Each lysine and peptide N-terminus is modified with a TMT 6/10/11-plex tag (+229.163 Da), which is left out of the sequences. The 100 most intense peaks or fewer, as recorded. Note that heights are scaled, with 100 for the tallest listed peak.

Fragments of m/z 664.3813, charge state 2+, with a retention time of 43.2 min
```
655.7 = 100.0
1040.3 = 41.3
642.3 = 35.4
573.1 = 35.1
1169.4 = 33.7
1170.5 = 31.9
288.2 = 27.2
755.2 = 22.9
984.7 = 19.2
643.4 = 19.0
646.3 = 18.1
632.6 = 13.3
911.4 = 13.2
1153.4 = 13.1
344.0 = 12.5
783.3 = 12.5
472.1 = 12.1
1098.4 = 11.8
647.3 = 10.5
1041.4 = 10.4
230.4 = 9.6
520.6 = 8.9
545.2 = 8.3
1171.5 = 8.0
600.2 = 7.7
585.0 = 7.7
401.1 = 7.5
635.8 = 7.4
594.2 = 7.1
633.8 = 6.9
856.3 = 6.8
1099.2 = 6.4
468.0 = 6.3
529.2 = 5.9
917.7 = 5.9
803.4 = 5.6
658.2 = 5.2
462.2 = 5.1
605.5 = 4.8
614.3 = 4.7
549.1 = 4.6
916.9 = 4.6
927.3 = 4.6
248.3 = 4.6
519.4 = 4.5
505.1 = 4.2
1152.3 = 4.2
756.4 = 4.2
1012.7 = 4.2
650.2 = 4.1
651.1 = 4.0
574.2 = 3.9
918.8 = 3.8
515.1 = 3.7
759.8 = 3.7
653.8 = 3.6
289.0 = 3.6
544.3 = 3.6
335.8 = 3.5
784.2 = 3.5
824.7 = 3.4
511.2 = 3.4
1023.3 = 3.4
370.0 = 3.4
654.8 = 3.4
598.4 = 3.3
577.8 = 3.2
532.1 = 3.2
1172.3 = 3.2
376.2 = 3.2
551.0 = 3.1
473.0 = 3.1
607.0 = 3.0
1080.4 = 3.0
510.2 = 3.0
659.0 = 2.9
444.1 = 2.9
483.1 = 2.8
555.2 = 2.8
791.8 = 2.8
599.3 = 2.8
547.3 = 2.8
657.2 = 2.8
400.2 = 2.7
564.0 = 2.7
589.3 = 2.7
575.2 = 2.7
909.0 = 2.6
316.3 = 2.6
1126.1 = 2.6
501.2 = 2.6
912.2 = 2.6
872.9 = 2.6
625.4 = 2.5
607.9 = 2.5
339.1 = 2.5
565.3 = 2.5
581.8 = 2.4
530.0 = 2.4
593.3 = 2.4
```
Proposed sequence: NGATPIQELR
P(correct): 99%
Modified residues: only the fixed ones | Precursor error: +1.7 ppm | Matched intensity: 44% | Backbone bonds with an ion: 9 of 9 | Taxon: Homo sapiens | Residues the ladder does not order: none
Fragment matches:
288.2 y2
344.0 b1
401.1 b2
444.1 a3
472.1 b3
473.0 b3 M+1
545.2 y4 or a4
555.2 b4-H2O
573.1 b4
574.2 b4 M+1
655.7 prec-H2O^2+
658.2 y5
755.2 y6
756.4 y6 M+1
783.3 b6
784.2 b6 M+1
856.3 y7
911.4 b7
912.2 b7 M+1
927.3 y8
1023.3 b8-NH3
1040.3 b8
1041.4 b8 M+1
1153.4 b9

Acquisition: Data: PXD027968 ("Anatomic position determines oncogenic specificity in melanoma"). Material from Homo sapiens was analysed. Enzyme used for proteolysis: trypsin. MS instrument: Orbitrap Fusion Lumos | fragmentation: CID. MS2 resolution: low (0.5 m/z tolerance).